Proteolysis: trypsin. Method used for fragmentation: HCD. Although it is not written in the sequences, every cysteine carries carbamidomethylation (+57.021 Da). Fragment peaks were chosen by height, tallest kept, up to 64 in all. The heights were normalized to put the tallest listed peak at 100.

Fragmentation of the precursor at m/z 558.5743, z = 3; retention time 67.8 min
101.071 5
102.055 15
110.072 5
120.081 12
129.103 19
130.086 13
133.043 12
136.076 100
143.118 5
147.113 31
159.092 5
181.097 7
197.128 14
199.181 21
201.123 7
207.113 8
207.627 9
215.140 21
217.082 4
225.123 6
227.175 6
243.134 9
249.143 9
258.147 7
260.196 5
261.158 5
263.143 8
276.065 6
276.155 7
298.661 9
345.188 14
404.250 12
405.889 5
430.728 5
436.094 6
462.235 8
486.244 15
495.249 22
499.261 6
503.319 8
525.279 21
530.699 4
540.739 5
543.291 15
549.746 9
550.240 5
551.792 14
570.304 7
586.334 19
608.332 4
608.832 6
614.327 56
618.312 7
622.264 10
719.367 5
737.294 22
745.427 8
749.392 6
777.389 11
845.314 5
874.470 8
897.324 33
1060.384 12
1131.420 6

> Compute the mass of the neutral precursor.
Computed: 1672.701 Da. Method: (m/z − 1.00728) × 3.

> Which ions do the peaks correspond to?
imm(E): 102.055
y1-H2O: 129.103
y1-NH3: 130.086
imm(C(cam)): 133.043
imm(Y): 136.076
y1: 147.113
imm(W): 159.092
y2-H2O: 258.147
b5-H2O++: 263.143
internal CD: 276.065
y2: 276.155
b6-H2O++: 298.661
b3: 345.188
internal CDC: 436.094
y3: 462.235
b5-H2O: 525.279
y7++: 530.699
b5: 543.291
a6: 586.334
b6: 614.327
y4: 622.264
y5: 737.294
a7: 749.392
b7: 777.389
y6: 897.324
y7: 1060.384
y8: 1131.420

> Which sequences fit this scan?
RTSPTAYCDCWEK (0.99)